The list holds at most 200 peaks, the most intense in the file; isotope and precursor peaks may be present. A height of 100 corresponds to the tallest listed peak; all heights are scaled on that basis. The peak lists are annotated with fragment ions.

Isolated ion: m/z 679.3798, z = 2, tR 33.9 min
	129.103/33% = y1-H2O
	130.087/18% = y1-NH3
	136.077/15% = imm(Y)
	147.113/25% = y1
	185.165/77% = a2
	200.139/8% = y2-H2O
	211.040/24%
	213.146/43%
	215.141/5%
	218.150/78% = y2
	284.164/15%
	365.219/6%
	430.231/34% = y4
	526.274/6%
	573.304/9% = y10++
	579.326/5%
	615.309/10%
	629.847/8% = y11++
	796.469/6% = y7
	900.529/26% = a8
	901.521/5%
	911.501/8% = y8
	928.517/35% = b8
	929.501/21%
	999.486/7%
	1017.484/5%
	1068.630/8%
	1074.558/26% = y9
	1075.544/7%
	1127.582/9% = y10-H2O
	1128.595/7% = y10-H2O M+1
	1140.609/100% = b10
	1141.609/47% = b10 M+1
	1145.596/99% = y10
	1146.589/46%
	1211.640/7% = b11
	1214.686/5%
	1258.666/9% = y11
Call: VIAYDRPIPDAK - secure, 99%
PTMs: none | Monoisotopic mass: 1356.7402 Da | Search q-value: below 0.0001 | Organism: Brucella abortus | Neutral mass: 1356.745 Da | Residues the ladder does not order: R6-I8, P9-D10

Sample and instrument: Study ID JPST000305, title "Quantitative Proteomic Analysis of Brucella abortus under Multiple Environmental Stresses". Taxon: Brucella abortus. For digestion, trypsin was used. The instrument was Q Exactive.